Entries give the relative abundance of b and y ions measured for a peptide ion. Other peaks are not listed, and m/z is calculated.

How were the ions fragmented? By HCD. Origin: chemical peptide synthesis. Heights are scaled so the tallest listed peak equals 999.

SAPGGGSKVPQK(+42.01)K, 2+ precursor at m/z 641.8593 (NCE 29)
147.113:20 y1+
159.076:10 b2+
317.218:20 y2+
485.788:10 y9++
514.298:20 y10++
542.330:100 y4+
562.825:999 y11++
598.343:40 y12++
641.398:30 y5+
741.389:40 b9+
970.568:10 y9+
1027.589:30 y10+
1124.642:20 y11+

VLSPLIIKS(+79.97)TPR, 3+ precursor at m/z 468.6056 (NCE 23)
213.160:160 b2+
272.172:20 y2+
300.192:20 b3+
540.218:20 y4+
552.812:140 y9++
596.328:999 y10++
652.871:290 y11++
668.313:10 y5+
781.397:20 y6+
894.481:10 y7+

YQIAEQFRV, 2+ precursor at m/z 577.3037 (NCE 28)
274.187:30 y2+
292.129:669 b2+
405.213:70 b3+
421.256:50 y3+
431.743:10 y7++
476.250:10 b4+
495.772:10 y8++
549.314:100 y4+
678.357:180 y5+
749.394:649 y6+
862.478:999 y7+
990.537:40 y8+

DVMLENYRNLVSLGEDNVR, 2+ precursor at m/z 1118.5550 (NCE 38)
175.119:509 y1+
215.103:470 b2+
274.187:90 y2+
346.143:410 b3+
388.230:999 y3+
459.227:110 b4+
503.257:250 y4+
588.270:60 b5+
632.300:40 y5+
686.371:50 y12++
689.321:180 y6+
767.902:50 y13++
802.405:100 y7+
824.924:200 y14++
865.376:30 b7+
889.437:390 y8+
945.987:10 y16++
988.506:180 y9+
1011.507:30 y17++
1021.477:60 b8+
1061.042:290 y18++
1101.590:130 y10+
1135.520:40 b9+
1215.633:180 y11+
1248.604:50 b10+
1347.673:60 b11+
1434.705:30 b12+
1547.789:30 b13+
1733.853:10 b15+
1848.880:40 b16+

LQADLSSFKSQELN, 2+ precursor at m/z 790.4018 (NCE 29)
133.061:270 y1+
242.150:999 b2+
246.145:230 y2+
313.187:180 b3+
428.214:290 b4+
628.330:70 b6+
718.373:100 y6+
865.441:120 y7+
952.473:170 y8+
1039.505:400 y9+
1152.589:70 y10+
1205.616:110 b11+
1267.616:130 y11+
1334.659:160 b12+
1338.654:370 y12+

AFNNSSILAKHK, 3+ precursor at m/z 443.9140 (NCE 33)
147.113:330 y1+
219.113:549 b2+
242.156:40 y4++
284.172:999 y2+
298.698:60 y5++
333.156:40 b3+
398.756:80 y7++
412.267:330 y3+
442.272:220 y8++
447.199:20 b4+
483.304:739 y4+
499.293:330 y9++
534.231:20 b5+
556.315:669 y10++
596.388:959 y5+
629.849:150 y11++
709.472:360 y6+
796.504:500 y7+
883.536:480 y8+
997.579:100 y9+

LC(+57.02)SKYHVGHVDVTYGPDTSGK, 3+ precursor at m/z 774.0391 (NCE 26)
204.134:70 y2+
274.122:380 b2+
291.166:140 y3+
392.214:190 y4+
541.764:549 b9++
591.298:490 b10++
604.294:230 y6+
648.811:829 b11++
661.315:509 y7+
688.328:250 y13++
698.346:509 b12++
716.839:240 y14++
748.869:290 b13++
766.373:140 y15++
789.371:110 b6+
824.378:330 y8+
830.401:240 b14++
834.902:170 y16++
858.912:100 b15++
888.440:210 b7+
916.434:280 y17++
925.426:589 y9+
945.461:100 b8+
964.952:150 b17++
980.482:160 y18++
1023.998:849 y19++
1024.495:999 y10+
1058.991:100 b19++
1104.013:150 y20++
1139.521:519 y11+
1238.590:250 y12+
1432.670:120 y14+

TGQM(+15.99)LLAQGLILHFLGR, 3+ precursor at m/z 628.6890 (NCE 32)
159.076:210 b2+
175.119:140 y1+
232.140:120 y2+
287.135:280 b3+
315.180:260 y5++
345.224:130 y3+
371.722:140 y6++
428.264:120 y7++
434.170:280 b4+
484.806:50 y8++
492.293:569 y4+
513.316:230 y9++
547.254:130 b5+
577.346:280 y10++
612.864:919 y11++
629.352:999 y5+
660.339:40 b6+
669.406:579 y12++
725.948:480 y13++
742.436:789 y6+
799.466:280 y14++
855.520:609 y7+
968.604:140 y8+
1025.625:589 y9+
1153.684:200 y10+
1224.721:230 y11+

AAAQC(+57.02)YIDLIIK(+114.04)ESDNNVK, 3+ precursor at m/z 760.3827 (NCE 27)
143.081:569 b2+
147.113:180 y1+
214.119:340 b3+
246.181:60 y2+
342.177:110 b4+
360.224:60 y3+
474.267:130 y4+
502.208:90 b5+
524.257:529 y8++
580.799:769 y9++
589.294:160 y5+
637.341:240 y10++
676.326:589 y6+
693.883:120 y11++
751.396:300 y12++
778.355:250 b7+
805.369:919 y7+
807.938:210 y13++
889.470:390 y14++
893.382:210 b8+
960.462:140 b16++
969.485:999 y15++
1006.466:240 b9+
1033.515:200 y16++
1047.506:909 y8+
1069.033:300 y17++
1119.550:130 b10+
1160.591:809 y9+
1232.634:50 b11+
1273.675:250 y10+
1386.759:90 y11+
1501.786:130 y12+
1614.870:40 y13+